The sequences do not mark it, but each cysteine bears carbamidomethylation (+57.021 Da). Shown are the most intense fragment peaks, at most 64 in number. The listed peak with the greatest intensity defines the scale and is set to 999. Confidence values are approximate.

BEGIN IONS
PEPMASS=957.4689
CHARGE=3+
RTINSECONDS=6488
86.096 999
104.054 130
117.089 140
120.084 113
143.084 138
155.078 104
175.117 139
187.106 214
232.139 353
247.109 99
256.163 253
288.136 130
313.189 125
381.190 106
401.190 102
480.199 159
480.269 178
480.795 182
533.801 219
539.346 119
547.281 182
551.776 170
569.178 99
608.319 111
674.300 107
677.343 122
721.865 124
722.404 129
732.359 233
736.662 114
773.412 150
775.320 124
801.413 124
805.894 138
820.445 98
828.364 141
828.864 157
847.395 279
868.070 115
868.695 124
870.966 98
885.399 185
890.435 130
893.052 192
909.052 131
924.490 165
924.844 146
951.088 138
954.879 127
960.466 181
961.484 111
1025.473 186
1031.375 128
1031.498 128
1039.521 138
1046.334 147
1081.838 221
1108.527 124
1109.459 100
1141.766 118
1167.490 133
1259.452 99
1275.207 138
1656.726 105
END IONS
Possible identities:
1. GFGFVTLSSESEVEDAIAALDGQSLDGR 90%
Chemical formula: C123H192N32O47; Error: +8.0 ppm; Bonds covered: 10 of 27; From protein: 31 kDa ribonucleoprotein (L484_018949, W9RV57); Neutral mass: 2869.385 Da; Order not fixed by the main ion series: G1-E10, S11-A16, G22-Q23, S24-D26
Ion assignments: 175.117: y1, 232.139: y2, 547.281: y5, 732.359: y7, 847.395: y8, 960.466: y9, 1031.498: y10, 551.776: y11++, 608.319: y12++, 1025.473: b10, 256.163: internal AIA, 86.096: imm L/I

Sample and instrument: Sampled organism(s): Morus alba. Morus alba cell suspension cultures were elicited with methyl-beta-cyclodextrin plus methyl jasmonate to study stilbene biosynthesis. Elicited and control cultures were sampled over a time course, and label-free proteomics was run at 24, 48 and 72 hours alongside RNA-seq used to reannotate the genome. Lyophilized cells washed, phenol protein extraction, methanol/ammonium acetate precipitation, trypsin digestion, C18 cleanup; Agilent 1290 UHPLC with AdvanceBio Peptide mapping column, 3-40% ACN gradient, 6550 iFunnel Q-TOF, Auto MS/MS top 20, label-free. The sample: material: suspension culture cells; extract: total protein, phenol extraction, tryptic digest; time: 24 h. The digestion used trypsin. Instrument and fragmentation method: 6550 iFunnel Q-TOF LC/MS, CID.